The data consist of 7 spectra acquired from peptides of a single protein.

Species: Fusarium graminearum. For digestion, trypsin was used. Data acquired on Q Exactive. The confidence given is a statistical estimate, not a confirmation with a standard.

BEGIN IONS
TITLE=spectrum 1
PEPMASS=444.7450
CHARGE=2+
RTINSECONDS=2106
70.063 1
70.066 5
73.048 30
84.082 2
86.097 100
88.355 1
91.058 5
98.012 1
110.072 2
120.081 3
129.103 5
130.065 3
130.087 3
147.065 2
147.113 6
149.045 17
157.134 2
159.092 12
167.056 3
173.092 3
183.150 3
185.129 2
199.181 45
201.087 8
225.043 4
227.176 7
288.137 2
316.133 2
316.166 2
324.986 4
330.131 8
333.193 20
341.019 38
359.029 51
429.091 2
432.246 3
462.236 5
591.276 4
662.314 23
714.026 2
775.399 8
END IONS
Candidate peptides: {"LLAEEWK": "very strong, 99%"}
Fragment assignments:
84.082,imm K-NH3
86.097,imm L/I
129.103,y1-H2O
130.087,y1-NH3
147.113,y1
157.134,internal-LA-CO
159.092,imm W
173.092,internal-AE-CO
185.129,internal-LA
199.181,a2
201.087,internal-AE
227.176,b2
316.166,y2-NH3
330.131,internal-AEE
333.193,y2
462.236,y3
591.276,y4
662.314,y5
775.399,y6

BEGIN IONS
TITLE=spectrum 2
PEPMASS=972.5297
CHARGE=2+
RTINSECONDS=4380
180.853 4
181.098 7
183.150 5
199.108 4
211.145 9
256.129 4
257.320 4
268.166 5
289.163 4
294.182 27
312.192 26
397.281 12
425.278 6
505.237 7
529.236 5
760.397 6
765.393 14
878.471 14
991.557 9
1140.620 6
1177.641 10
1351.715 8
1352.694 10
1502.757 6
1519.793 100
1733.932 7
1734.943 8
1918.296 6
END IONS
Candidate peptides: {"LPTLPASSWILFISENR": "very strong, 99%"}
Fragment assignments:
181.098,internal-PT-H2O
183.150,a2
199.108,internal-PT
211.145,b2
256.129,internal-PAS
289.163,y2
294.182,b3-H2O
312.192,b3
397.281,a4
425.278,b4
505.237,y4
760.397,y13(2+)
765.393,y6
878.471,y7
991.557,y8
1177.641,y9
1351.715,y11
1502.757,y13-NH3
1519.793,y13
1733.932,y15
1734.943,y15 iso1

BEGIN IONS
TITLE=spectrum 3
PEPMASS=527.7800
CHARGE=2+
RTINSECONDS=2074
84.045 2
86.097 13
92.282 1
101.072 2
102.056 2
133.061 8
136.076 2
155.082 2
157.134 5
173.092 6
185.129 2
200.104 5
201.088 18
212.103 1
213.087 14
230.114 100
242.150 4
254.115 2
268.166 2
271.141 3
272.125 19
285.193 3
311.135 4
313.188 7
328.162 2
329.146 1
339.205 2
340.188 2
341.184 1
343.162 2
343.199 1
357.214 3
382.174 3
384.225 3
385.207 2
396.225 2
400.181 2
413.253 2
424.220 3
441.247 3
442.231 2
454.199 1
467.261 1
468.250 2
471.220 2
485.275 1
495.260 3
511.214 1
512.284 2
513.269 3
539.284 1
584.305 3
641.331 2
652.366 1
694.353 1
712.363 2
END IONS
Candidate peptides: {"AEAIQAAGLPN": "very strong, 99%"}
Fragment assignments:
84.045,imm E-H2O
86.097,imm L/I
101.072,imm Q
102.056,imm E
133.061,y1
157.134,internal-AI-CO
173.092,a2
185.129,internal-AI
200.104,internal-QA
201.088,b2
212.103,y2-H2O
213.087,y2-NH3
230.114,y2
242.150,internal-IQ
254.115,b3-H2O
268.166,internal-GLP
271.141,internal-QAA
272.125,b3
313.188,internal-AIQ
328.162,internal-QAAG
339.205,internal-AGLP
343.199,y3
357.214,a4
384.225,internal-AIQA
385.207,b4
442.231,internal-EAIQ
485.275,a5
495.260,b5-H2O
513.269,b5
584.305,b6
694.353,b8-H2O
712.363,b8

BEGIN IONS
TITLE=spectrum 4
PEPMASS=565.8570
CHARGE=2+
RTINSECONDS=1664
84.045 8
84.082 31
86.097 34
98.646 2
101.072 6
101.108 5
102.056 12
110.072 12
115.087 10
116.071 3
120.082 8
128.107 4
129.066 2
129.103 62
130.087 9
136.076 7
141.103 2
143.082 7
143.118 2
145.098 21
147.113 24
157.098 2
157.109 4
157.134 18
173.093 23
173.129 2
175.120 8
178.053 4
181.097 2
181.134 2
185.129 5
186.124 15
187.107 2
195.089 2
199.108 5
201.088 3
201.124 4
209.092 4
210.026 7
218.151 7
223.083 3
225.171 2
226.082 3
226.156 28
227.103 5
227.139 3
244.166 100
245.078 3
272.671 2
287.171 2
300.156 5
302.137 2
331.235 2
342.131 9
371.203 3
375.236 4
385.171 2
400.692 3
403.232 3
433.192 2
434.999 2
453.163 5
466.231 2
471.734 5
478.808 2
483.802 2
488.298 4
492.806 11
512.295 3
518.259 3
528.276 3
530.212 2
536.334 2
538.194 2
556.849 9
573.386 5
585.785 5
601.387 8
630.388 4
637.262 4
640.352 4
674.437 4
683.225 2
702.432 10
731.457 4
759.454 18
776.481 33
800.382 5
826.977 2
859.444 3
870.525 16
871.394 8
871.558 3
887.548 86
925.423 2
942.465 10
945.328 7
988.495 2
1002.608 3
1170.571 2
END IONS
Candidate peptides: {"RLAFLTGKPK": "very strong, 99%"}
Fragment assignments:
84.082,imm K-NH3
86.097,imm L/I
101.108,imm K
120.082,imm F
129.103,y1-H2O
130.087,y1-NH3
147.113,y1
226.156,y2-H2O
227.139,y2-NH3
244.166,y2
287.171,internal-TGK
483.802,b9-H2O(2+)
488.298,b4
492.806,b9(2+)
556.849,precursor-H2O(2+)
573.386,a5
601.387,b5
674.437,a6
702.432,b6
731.457,a7
759.454,b7
870.525,b8-NH3
887.548,b8
Another precursor seems to contribute: TAEPEDLAAC(+57.02)QHSLR, charge 3, m/z 566.60; its peaks: b2 173.093, y1 175.120, b3 302.137, y3 375.236, y4 512.295, y5 640.352, y6 800.382, y8 942.465, y10 1170.571

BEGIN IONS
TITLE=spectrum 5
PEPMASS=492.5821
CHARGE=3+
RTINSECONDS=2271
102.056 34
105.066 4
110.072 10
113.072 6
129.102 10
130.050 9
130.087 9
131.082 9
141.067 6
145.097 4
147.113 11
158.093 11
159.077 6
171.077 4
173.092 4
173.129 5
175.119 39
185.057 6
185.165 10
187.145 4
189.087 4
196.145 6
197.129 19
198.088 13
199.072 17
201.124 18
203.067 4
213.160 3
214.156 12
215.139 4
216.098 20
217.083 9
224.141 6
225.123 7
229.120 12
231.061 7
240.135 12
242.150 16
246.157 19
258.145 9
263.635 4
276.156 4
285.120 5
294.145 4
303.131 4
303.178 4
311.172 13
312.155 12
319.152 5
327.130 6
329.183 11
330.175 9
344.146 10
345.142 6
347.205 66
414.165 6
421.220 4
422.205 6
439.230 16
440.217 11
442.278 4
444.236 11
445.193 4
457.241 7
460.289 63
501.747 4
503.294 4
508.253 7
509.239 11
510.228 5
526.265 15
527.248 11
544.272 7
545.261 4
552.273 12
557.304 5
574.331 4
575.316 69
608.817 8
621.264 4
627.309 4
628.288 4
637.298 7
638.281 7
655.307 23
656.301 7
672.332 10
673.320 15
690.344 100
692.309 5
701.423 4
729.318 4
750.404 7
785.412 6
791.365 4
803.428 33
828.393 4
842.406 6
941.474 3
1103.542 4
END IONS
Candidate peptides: {"QLSQSELDDLTAR": "very strong, 99%"}
Fragment assignments:
102.056,imm E
145.097,internal-TA-CO
158.093,y1-NH3
173.092,internal-TA
173.129,internal-LS-CO
175.119,y1
187.145,internal-LT-CO
189.087,internal-SE-CO
197.129,internal-LT-H2O
198.088,internal-SQ-H2O
199.072,internal-SE-H2O
201.124,internal-LS
203.067,internal-DD-CO
214.156,a2
215.139,internal-LT
216.098,internal-SQ
217.083,internal-SE
224.141,b2-H2O
225.123,b2-NH3
229.120,internal-LD
231.061,internal-DD
242.150,b2
246.157,y2
285.120,internal-SQS-H2O
303.131,internal-SQS
311.172,b3-H2O
312.155,b3-NH3
327.130,internal-QSE-H2O
329.183,b3
330.175,y3-NH3
344.146,internal-LDD
345.142,internal-QSE
347.205,y3
439.230,b4-H2O
440.217,b4-NH3
442.278,y4-H2O
445.193,internal-SELD
457.241,b4
460.289,y4
501.747,y9-NH3(2+)
526.265,b5-H2O
527.248,b5-NH3
544.272,b5
557.304,y5-H2O
575.316,y5
655.307,b6-H2O
672.332,y6-H2O
673.320,b6
690.344,y6
785.412,y7-H2O
803.428,y7

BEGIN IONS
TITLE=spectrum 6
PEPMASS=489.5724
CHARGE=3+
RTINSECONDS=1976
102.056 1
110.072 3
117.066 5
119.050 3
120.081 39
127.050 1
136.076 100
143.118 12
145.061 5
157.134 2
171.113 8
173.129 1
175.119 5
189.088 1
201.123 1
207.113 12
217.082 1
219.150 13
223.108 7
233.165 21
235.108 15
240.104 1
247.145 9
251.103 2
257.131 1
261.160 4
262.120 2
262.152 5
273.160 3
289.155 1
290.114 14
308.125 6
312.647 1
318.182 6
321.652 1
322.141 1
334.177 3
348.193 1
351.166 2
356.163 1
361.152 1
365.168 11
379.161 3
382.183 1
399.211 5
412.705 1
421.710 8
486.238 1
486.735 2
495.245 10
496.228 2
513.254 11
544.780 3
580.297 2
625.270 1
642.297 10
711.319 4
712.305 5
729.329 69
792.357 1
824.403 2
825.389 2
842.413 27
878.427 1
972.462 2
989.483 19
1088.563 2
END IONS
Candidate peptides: {"GSYAVFISENHSR": "very strong, 99%"}
Fragment assignments:
102.056,imm E
110.072,imm H
117.066,a2
120.081,imm F
127.050,b2-H2O
136.076,imm Y
143.118,internal-AV-CO
145.061,b2
171.113,internal-AV
173.129,internal-IS-CO
175.119,y1
189.088,internal-SE-CO
201.123,internal-IS
207.113,internal-YA-CO
217.082,internal-SE
219.150,internal-VF-CO
223.108,internal-SY-CO
233.165,internal-FI-CO
235.108,internal-YA
247.145,internal-VF
251.103,internal-SY
257.131,y4(2+)
261.160,internal-FI
262.152,y2
290.114,b3-H2O
308.125,b3
312.647,y5-H2O(2+)
318.182,internal-AVF
321.652,y5(2+)
322.141,internal-SYA
334.177,internal-YAV
348.193,internal-FIS
351.166,a4
356.163,y6-H2O(2+)
361.152,b4-H2O
365.168,y6(2+)
379.161,b4
382.183,y3-NH3
399.211,y3
412.705,y7-H2O(2+)
421.710,y7(2+)
486.238,y8-H2O(2+)
486.735,y8-NH3(2+)
495.245,y8(2+)
496.228,y4-NH3
513.254,y4
544.780,y9(2+)
580.297,y10(2+)
625.270,y5-NH3
642.297,y5
711.319,y6-H2O
712.305,y6-NH3
729.329,y6
824.403,y7-H2O
825.389,y7-NH3
842.413,y7
972.462,y8-NH3
989.483,y8

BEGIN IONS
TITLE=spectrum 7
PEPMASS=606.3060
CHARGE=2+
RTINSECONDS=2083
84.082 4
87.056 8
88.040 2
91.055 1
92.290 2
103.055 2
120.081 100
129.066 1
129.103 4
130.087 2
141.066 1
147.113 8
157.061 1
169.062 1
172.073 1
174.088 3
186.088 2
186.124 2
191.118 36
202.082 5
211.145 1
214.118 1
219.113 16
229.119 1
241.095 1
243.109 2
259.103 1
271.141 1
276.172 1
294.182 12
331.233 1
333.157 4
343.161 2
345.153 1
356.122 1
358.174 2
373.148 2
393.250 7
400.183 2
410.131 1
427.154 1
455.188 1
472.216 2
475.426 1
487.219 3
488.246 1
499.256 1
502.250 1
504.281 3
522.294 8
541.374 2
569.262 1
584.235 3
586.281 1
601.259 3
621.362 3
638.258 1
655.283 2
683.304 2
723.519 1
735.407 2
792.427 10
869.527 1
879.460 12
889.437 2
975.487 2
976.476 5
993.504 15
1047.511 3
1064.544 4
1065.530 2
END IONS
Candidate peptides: {"FANSGNVEVFK": "very strong, 99%"}
Fragment assignments:
84.082,imm K-NH3
87.056,imm N
120.081,imm F
129.103,y1-H2O
130.087,y1-NH3
147.113,y1
172.073,internal-GN
174.088,internal-NS-CO
186.088,internal-AN
186.124,internal-NV-CO
191.118,a2
202.082,internal-NS
214.118,internal-NV
219.113,b2
229.119,internal-VE
241.095,internal-NSG-H2O
259.103,internal-NSG
271.141,internal-GNV
276.172,y2-H2O
294.182,y2
333.157,b3
343.161,internal-NVE
358.174,internal-SGNV
373.148,internal-NSGN
393.250,y3
400.183,internal-GNVE
488.246,y9-H2O(2+)
504.281,y4-H2O
522.294,y4
621.362,y5
735.407,y6
792.427,y7
879.460,y8
975.487,y9-H2O
976.476,y9-NH3
993.504,y9
1047.511,y10-NH3
1064.544,y10

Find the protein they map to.
HMG box domain-containing protein (FUG_LOCUS257677, A0A4E9DUW8, Gibberella zeae).

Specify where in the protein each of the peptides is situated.
LPTLPASSWILFISENR (201-217), QLSQSELDDLTAR (239-251), RLAFLTGKPK (284-293), GSYAVFISENHSR (307-319), FANSGNVEVFK (320-330), LLAEEWK (331-337), AEAIQAAGLPN (369-379).

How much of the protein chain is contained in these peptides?
The covered part amounts to 82 of 379 residues (22%).